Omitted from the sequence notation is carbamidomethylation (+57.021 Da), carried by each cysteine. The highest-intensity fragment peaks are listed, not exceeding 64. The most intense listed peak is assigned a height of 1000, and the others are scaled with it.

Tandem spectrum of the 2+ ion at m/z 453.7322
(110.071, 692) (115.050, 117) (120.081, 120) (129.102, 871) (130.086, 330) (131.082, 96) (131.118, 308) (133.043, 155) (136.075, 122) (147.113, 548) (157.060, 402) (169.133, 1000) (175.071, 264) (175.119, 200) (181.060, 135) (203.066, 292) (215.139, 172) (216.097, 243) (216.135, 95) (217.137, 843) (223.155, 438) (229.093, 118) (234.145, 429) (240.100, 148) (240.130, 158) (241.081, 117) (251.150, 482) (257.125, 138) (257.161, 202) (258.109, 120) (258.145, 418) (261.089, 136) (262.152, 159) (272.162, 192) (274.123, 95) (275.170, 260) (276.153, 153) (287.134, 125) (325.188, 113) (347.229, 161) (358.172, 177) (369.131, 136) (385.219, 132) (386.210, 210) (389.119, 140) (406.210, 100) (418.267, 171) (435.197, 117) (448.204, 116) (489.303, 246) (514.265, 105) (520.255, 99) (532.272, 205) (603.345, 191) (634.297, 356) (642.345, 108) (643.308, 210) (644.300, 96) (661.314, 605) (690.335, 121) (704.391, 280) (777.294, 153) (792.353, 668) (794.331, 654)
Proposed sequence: SDTNAAISK - 90%
Modified residues: none | Molecular formula: C36H63N11O16 | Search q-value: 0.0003 | From protein: A-kinase anchor protein 9 (Akap9, Q70FJ1) | Residues: 456-464 | Species: Mus musculus | Observed mass: 905.450 Da
Peak assignments:
(110.071, 692)(n/a) (115.050, 117)(n/a) (120.081, 120)(n/a) (129.102, 871)(y_1-H2O) (130.086, 330)(y_1-NH3) (131.082, 96)(n/a) (131.118, 308)(n/a) (133.043, 155)(n/a) (136.075, 122)(n/a) (147.113, 548)(y_1) (157.060, 402)(n/a) (169.133, 1000)(n/a) (175.071, 264)(a_2) (175.119, 200)(n/a) (181.060, 135)(n/a) (203.066, 292)(b_2) (215.139, 172)(n/a) (216.097, 243)(n/a) (216.135, 95)(y_2-H2O) (217.137, 843)(n/a) (223.155, 438)(n/a) (229.093, 118)(n/a) (234.145, 429)(y_2) (240.100, 148)(n/a) (240.130, 158)(n/a) (241.081, 117)(n/a) (251.150, 482)(n/a) (257.125, 138)(n/a) (257.161, 202)(n/a) (258.109, 120)(n/a) (258.145, 418)(n/a) (261.089, 136)(n/a) (262.152, 159)(n/a) (272.162, 192)(n/a) (274.123, 95)(n/a) (275.170, 260)(n/a) (276.153, 153)(n/a) (287.134, 125)(n/a) (325.188, 113)(n/a) (347.229, 161)(y_3) (358.172, 177)(n/a) (369.131, 136)(n/a) (385.219, 132)(n/a) (386.210, 210)(n/a) (389.119, 140)(n/a) (406.210, 100)(n/a) (418.267, 171)(y_4) (435.197, 117)(n/a) (448.204, 116)(n/a) (489.303, 246)(y_5) (514.265, 105)(n/a) (520.255, 99)(n/a) (532.272, 205)(n/a) (603.345, 191)(y_6) (634.297, 356)(n/a) (642.345, 108)(n/a) (643.308, 210)(n/a) (644.300, 96)(n/a) (661.314, 605)(n/a) (690.335, 121)(n/a) (704.391, 280)(y_7) (777.294, 153)(n/a) (792.353, 668)(n/a) (794.331, 654)(n/a)
Likely interfering peptide: LCNNMQK/2 at m/z 454.21, with 274.12 -> b_2, 275.17 -> y_2, 406.21 -> y_3, 520.26 -> y_4, 634.30 -> y_5, 794.33 -> y_6

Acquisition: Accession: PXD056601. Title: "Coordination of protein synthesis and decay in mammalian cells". Sample species: Mus musculus. The digestion used trypsin. Fragmentation was carried out by HCD, with Orbitrap Exploris 480 as the instrument.